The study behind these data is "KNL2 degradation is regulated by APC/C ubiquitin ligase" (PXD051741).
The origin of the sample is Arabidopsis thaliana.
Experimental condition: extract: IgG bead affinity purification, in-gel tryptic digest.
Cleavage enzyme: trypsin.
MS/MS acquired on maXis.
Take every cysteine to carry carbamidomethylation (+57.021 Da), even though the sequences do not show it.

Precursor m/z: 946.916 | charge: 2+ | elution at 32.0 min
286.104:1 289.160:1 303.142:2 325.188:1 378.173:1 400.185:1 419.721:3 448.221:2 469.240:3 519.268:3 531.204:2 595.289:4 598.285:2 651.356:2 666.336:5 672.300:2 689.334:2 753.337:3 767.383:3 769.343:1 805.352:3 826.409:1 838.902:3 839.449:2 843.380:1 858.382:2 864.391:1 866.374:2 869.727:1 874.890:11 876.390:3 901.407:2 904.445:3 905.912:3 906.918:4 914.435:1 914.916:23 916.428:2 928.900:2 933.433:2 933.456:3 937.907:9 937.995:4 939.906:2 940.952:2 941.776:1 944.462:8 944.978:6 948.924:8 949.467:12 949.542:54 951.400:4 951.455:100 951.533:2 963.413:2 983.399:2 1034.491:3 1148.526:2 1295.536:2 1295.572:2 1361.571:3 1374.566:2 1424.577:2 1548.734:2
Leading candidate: GSPNIEM[+15.9949]DEHTFMVNR, probability 90%
Modifications: oxidation on M7
Theoretical neutral mass: 1891.8193 Da
Intensity explained: 21%
Bond coverage: 10 of 15
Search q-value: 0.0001
Order not fixed by the main ion series: G1-S2, P3-N4, D8-E9, M13-V14, N15-R16
Marked peaks: 289.160 is y2, 519.268 is y4, 666.336 is y5, 767.383 is y6, 904.445 is y7, 1148.526 is y9, 1295.536 is y10, 1424.577 is y11, 769.343 is y12^2, 874.890 is y14^2, 469.240 is b5, 598.285 is b6, 1374.566 is b12, 866.374 is y14-NH3^2, 914.916 is prec-CH4SO^2, 937.907 is prec-H2O^2